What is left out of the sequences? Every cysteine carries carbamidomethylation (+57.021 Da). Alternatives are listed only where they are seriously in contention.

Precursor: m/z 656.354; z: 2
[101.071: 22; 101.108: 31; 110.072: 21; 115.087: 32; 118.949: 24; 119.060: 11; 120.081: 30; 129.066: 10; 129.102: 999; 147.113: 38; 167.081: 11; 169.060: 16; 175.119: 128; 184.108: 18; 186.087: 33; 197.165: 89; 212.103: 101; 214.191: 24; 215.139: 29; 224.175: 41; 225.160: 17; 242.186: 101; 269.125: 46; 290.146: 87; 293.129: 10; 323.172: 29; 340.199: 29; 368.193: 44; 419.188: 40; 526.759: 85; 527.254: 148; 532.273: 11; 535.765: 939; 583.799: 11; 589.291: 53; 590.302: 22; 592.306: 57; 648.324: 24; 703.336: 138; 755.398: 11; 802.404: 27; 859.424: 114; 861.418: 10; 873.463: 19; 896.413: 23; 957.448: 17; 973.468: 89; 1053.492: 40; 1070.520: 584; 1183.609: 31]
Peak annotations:
| m/z | ion |
|---|---|
| 175.119 | y1 +R |
| 290.146 | y2 +D |
| 419.188 | y3 +E |
| 532.273 | y4 +I |
| 589.291 | y5 +G |
| 703.336 | y6 +N |
| 802.404 | y7 +V |
| 859.424 | y8 +G |
| 973.468 | y9 +N |
| 1070.520 | y10 +P |
| 535.765 | y10 2+ |
| 1183.609 | y11 +I |
| 592.306 | y11 2+ |
| 242.186 | b2 +KI |
| 1053.492 | y10-NH3 |
| 526.759 | y10-H2O 2+ |
| 527.254 | y10-NH3 2+ |
| 583.799 | y11-NH3 2+ |
| 224.175 | b2-H2O |
| 225.160 | b2-NH3 |
| 101.108 | a1 |
| 214.191 | a2 |
| 184.108 | int(PN-CO) |
| 212.103 | int(PN) |
| 269.125 | int(PNG) |
| 368.193 | int(PNGV) |
Proposed peptide: KIPNGVNGIEDR (confidence 0.99)
Monoisotopic mass: 1310.6943 Da
Intensity explained: 66%
Cleavages seen: 11 of 11
From protein: dihydropyrimidinase (NEMVEDRAFT_v1g161336, A7RPQ7)
Protein positions: 344-355
Organism: Nematostella vectensis
Observed mass: 1310.693 Da
Order not fixed by the main ion series: none

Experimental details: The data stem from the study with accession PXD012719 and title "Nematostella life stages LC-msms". The sample derives from Nematostella vectensis. Protein digestion was performed with trypsin. The fragmentation method was HCD, and the measurements were made on Q Exactive.